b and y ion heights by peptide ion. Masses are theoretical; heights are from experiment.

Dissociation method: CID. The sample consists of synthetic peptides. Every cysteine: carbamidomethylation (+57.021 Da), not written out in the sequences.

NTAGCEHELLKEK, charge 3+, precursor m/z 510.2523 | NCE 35
1253.594;1 [b11] 1242.615;1 [y10] 1185.593;1 [y9] 1125.499;1 [b10]
1025.563;1 [y8] 1012.415;1 [b9] 899.331;1 [b8] 896.520;1 [y7]
770.289;1 [b7] 759.461;3 [y6] 707.853;5 [y12²⁺] 691.822;13 [b12²⁺]
657.330;100 [y11²⁺] 633.230;1 [b6] 630.419;3 [y5] 627.301;1 [b11²⁺]
621.811;43 [y10²⁺] 593.300;3 [y9²⁺] 517.334;2 [y4] 513.285;1 [y8²⁺]
448.764;3 [y7²⁺] 404.250;1 [y3] 380.234;1 [y6²⁺] 344.156;1 [b4]
315.713;1 [y5²⁺] 287.135;3 [b3] 276.155;1 [y2] 259.171;1 [y4²⁺]
216.098;18 [b2] 202.629;1 [y3²⁺] 147.113;1 [y1]

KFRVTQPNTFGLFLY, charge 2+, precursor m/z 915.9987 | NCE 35
1702.895;1 [y14] 1649.916;1 [b14] 1555.827;1 [y13] 1536.832;3 [b13]
1399.726;1 [y12] 1389.764;11 [b12] 1300.657;1 [y11] 1276.680;4 [b11]
1219.658;15 [b10] 1199.609;2 [y10] 1072.590;13 [b9] 1071.551;27 [y9]
974.498;1 [y8] 971.542;5 [b8] 860.455;2 [y7] 857.499;4 [b7]
851.951;1 [y14²⁺] 825.462;100 [b14²⁺] 778.417;2 [y13²⁺] 768.920;56 [b13²⁺]
760.446;61 [b6] 695.385;15 [b12²⁺] 638.844;3 [b11²⁺] 632.388;5 [b5]
612.339;3 [y5] 610.333;2 [b10²⁺] 555.318;1 [y4] 536.799;1 [b9²⁺]
531.340;2 [b4] 486.275;1 [b8²⁺] 442.234;2 [y3] 432.272;3 [b3]
429.253;1 [b7²⁺] 295.165;1 [y2] 276.171;1 [b2]

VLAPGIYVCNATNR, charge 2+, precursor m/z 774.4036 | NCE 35
1448.731;1 [y13] 1373.688;1 [b13] 1335.647;1 [y12] 1264.610;6 [y11]
1259.645;1 [b12] 1167.557;1 [y10] 1158.598;1 [b11] 1110.536;1 [y9]
1087.560;1 [b10] 997.452;13 [y8] 973.518;1 [b9] 834.389;5 [y7]
813.487;2 [b8] 735.320;6 [y6] 724.869;1 [y13²⁺] 714.419;2 [b7]
668.327;36 [y12²⁺] 632.809;100 [y11²⁺] 584.282;1 [y10²⁺] 575.290;2 [y5]
555.772;1 [y9²⁺] 551.355;4 [b6] 499.230;1 [y8²⁺] 461.247;1 [y4]
438.271;1 [b5] 417.698;1 [y7²⁺] 390.210;1 [y3] 381.250;1 [b4]
289.162;1 [y2] 284.197;1 [b3]

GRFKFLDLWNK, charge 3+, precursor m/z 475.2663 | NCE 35
1163.636;1 [b9] 1063.594;1 [y8] 977.557;4 [b8] 935.499;5 [y7]
864.473;7 [b7] 788.430;21 [y6] 749.446;10 [b6] 675.346;92 [y5]
639.343;21 [b10²⁺] 636.362;12 [b5] 605.835;3 [y9²⁺] 582.322;31 [b9²⁺]
560.319;59 [y4] 532.300;2 [y8²⁺] 489.293;71 [b4] 489.282;71 [b8²⁺]
468.253;5 [y7²⁺] 447.235;51 [y3] 432.740;51 [b7²⁺] 394.719;12 [y6²⁺]
375.227;56 [b6²⁺] 361.198;100 [b3] 338.177;1 [y5²⁺] 318.684;32 [b5²⁺]
280.663;3 [y4²⁺] 261.156;21 [y2] 245.150;5 [b4²⁺] 224.121;1 [y3²⁺]
214.130;8 [b2] 181.103;1 [b3²⁺] 147.113;6 [y1]

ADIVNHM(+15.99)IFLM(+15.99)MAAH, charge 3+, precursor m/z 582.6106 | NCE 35
1519.711;1 [b13] 1170.598;1 [b10] 1096.499;1 [y9] 1057.514;6 [b9]
949.463;1 [y8] 910.445;16 [b8] 836.379;23 [y7] 797.361;10 [b7]
795.878;9 [b14²⁺] 780.380;65 [y13²⁺] 760.359;12 [b13²⁺] 724.840;43 [b12²⁺]
723.838;100 [y12²⁺] 689.311;29 [y6] 674.304;53 [y11²⁺] 659.320;18 [b11²⁺]
650.326;7 [b6] 617.282;12 [y10²⁺] 576.227;23 [y5] 548.753;9 [y9²⁺]
529.260;32 [b9²⁺] 513.267;6 [b5] 475.235;3 [y8²⁺] 455.726;20 [b8²⁺]
429.191;12 [y4] 418.693;12 [y7²⁺] 399.224;8 [b4] 399.184;8 [b7²⁺]
345.159;9 [y6²⁺] 300.155;12 [b3] 298.151;7 [y3] 288.617;3 [y5²⁺]
227.114;4 [y2] 215.099;1 [y4²⁺] 187.071;3 [b2]

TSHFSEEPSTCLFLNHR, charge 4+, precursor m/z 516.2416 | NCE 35
1002.416;1 [b9] 959.488;1 [y7] 944.420;1 [b16²⁺] 937.436;1 [y15²⁺]
875.891;1 [b15²⁺] 818.332;18 [b7] 799.457;1 [y6] 795.372;1 [y13²⁺]
751.856;1 [y12²⁺] 689.289;5 [b6] 688.793;2 [b12²⁺] 687.335;5 [y11²⁺]
686.373;1 [y5] 654.304;3 [y16³⁺] 632.251;1 [b11²⁺] 625.293;1 [y15³⁺]
622.814;100 [y10²⁺] 579.607;4 [y14³⁺] 574.287;9 [y9²⁺] 560.246;2 [b5]
552.236;1 [b10²⁺] 539.305;1 [y4] 530.771;4 [y8²⁺] 501.712;2 [b9²⁺]
501.573;2 [y12³⁺] 480.248;2 [y7²⁺] 473.214;2 [b4] 458.559;3 [y11³⁺]
458.196;3 [b8²⁺] 426.221;1 [y3] 415.545;86 [y10³⁺] 409.669;29 [b7²⁺]
383.194;1 [y9³⁺] 354.183;1 [y8³⁺] 345.148;3 [b6²⁺] 343.690;1 [y5²⁺]
326.146;1 [b3] 320.501;1 [y7³⁺] 312.178;1 [y2] 280.627;1 [b5²⁺]
270.156;1 [y4²⁺] 267.157;1 [y6³⁺] 229.463;1 [y5³⁺] 189.087;1 [b2]
175.119;1 [y1] 156.593;1 [y2²⁺]

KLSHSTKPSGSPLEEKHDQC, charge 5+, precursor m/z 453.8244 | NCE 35
1242.542;1 [y10] 1155.510;1 [y9] 1058.457;1 [y8] 1023.558;1 [b10]
945.373;2 [y7] 922.487;1 [b17²⁺] 879.505;1 [b8] 853.957;1 [b16²⁺]
816.331;5 [y6] 806.375;1 [y14²⁺] 789.910;1 [b15²⁺] 782.452;2 [b7]
742.328;18 [y13²⁺] 725.388;9 [b14²⁺] 713.004;1 [y19³⁺] 696.355;1 [b19³⁺]
693.801;3 [y12²⁺] 687.288;5 [y5] 675.309;1 [y18³⁺] 660.867;19 [b13²⁺]
654.357;16 [b6] 653.669;27 [b18³⁺] 650.285;9 [y11²⁺] 646.299;5 [y17³⁺]
621.775;12 [y10²⁺] 615.327;8 [b17³⁺] 604.325;7 [b12²⁺] 600.612;100 [y16³⁺]
578.259;82 [y9²⁺] 571.602;10 [y15³⁺] 569.641;8 [b16³⁺] 555.799;23 [b11²⁺]
529.732;14 [y8²⁺] 526.942;30 [b15³⁺] 512.283;10 [b10²⁺] 495.221;26 [y13³⁺]
483.928;16 [b14³⁺] 483.772;16 [b9²⁺] 473.190;5 [y7²⁺] 466.277;10 [b4]
462.870;3 [y12³⁺] 440.914;18 [b13³⁺] 440.256;38 [b8²⁺] 422.134;20 [y3]
414.852;25 [y10³⁺] 408.669;55 [y6²⁺] 403.219;42 [b12³⁺] 391.730;50 [b7²⁺]
385.841;48 [y9³⁺] 370.868;9 [b11³⁺] 353.491;30 [y8³⁺] 344.148;51 [y5²⁺]
341.858;3 [b10³⁺] 329.218;4 [b3] 327.682;2 [b6²⁺] 322.850;2 [b9³⁺]
315.796;1 [y7³⁺] 307.107;31 [y2] 293.840;4 [b8³⁺] 280.100;1 [y4²⁺]
277.158;3 [b5²⁺] 272.782;1 [y6³⁺] 242.186;3 [b2] 233.642;13 [b4²⁺]
185.108;1 [b5³⁺] 179.048;59 [y1] 165.113;1 [b3²⁺] 156.097;1 [b4³⁺]

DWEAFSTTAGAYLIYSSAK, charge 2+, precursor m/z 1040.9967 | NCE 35
1934.881;1 [b18] 1863.844;1 [b17] 1779.880;2 [y17] 1776.812;3 [b16]
1689.780;5 [b15] 1650.837;3 [y16] 1579.800;9 [y15] 1526.716;11 [b14]
1432.732;26 [y14] 1413.632;8 [b13] 1345.700;16 [y13] 1300.548;8 [b12]
1244.652;24 [y12] 1143.604;38 [y11] 1137.485;14 [b11] 1072.567;100 [y10]
1066.448;5 [b10] 1015.546;19 [y9] 1009.426;40 [b9] 983.483;4 [y18²⁺]
944.509;36 [y8] 938.389;9 [b8] 890.444;2 [y17²⁺] 837.341;5 [b7]
825.922;1 [y16²⁺] 790.404;2 [y15²⁺] 781.445;19 [y7] 736.294;6 [b6]
673.354;2 [y13²⁺] 668.361;14 [y6] 649.262;10 [b5] 572.306;2 [y11²⁺]
555.277;20 [y5] 508.277;1 [y9²⁺] 502.193;7 [b4] 431.156;4 [b3]
392.214;7 [y4] 305.182;2 [y3] 302.114;1 [b2]

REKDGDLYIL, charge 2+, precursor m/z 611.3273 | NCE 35
1090.553;3 [b9] 1065.546;1 [y9] 977.469;31 [b8] 936.504;1 [y8]
814.405;24 [b7] 808.409;1 [y7] 701.321;23 [b6] 693.382;2 [y6]
636.360;1 [y5] 586.294;2 [b5] 545.780;100 [b9²⁺] 533.277;2 [y9²⁺]
529.273;17 [b4] 521.333;2 [y4] 489.238;51 [b8²⁺] 414.246;7 [b3]
408.249;12 [y3] 407.706;12 [b7²⁺] 351.164;3 [b6²⁺] 286.151;7 [b2]
245.186;9 [y2]